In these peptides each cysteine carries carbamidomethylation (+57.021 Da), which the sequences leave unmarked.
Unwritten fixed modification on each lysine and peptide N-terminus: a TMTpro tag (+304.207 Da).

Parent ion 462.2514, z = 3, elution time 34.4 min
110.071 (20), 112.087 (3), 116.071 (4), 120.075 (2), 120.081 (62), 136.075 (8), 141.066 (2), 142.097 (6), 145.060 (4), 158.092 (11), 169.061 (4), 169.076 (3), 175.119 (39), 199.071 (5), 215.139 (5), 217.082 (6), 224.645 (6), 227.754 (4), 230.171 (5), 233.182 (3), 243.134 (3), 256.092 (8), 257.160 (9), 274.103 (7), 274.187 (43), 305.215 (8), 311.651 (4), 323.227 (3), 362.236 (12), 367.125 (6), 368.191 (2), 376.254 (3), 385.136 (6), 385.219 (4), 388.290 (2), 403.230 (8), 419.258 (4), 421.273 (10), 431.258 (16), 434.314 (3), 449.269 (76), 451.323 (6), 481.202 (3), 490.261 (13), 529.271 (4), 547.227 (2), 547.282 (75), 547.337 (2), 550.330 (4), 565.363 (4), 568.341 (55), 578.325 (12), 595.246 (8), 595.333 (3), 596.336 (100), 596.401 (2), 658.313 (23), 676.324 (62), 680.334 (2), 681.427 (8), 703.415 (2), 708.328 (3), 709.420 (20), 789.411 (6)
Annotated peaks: y1 +R 175.119 | y2 +V 274.187 | y3 +E 403.230 | y4 +S 490.261 | y5 +G 547.282 | y6 +E 676.324 | y7 +L 789.411 | b1 +G 362.236 | b2 +S 449.269 | b3 +F 596.336 | b4 +L 709.420 | y1-17 158.092 | y2-17 257.160 | y3-18 385.219 | y5-18 529.271 | y6-18 658.313 | b2-18 431.258 | b3-18 578.325 | a2 421.273 | a3 568.341 | a4 681.427 | GS internal 145.060 | SE-18 internal 199.071 | LE-28 internal 215.139 | SE internal 217.082 | LE internal 243.134 | EGS-18 internal 256.092 | EGS internal 274.103 | imm R-17 112.087 | imm F 120.081 | whole tag 305.215
Top hit: GSFLEGSEVR
Confidence: firm, 99%
Modifications: only the fixed ones | Elemental formula: C54[13C]7H98N14[15N]2O20 | Theoretical neutral mass: 1383.7319 Da | Precursor error: +0.4 ppm | Explained intensity: 83% | Backbone bonds with an ion: 9 of 9 | Order not shown by the fragments: none

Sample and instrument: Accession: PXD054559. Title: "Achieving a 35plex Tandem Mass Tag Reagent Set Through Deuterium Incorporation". organism=Homo sapiens. Conditions of this sample: material: cells. Digestion protease: trypsin. Spectra were acquired by HCD fragmentation.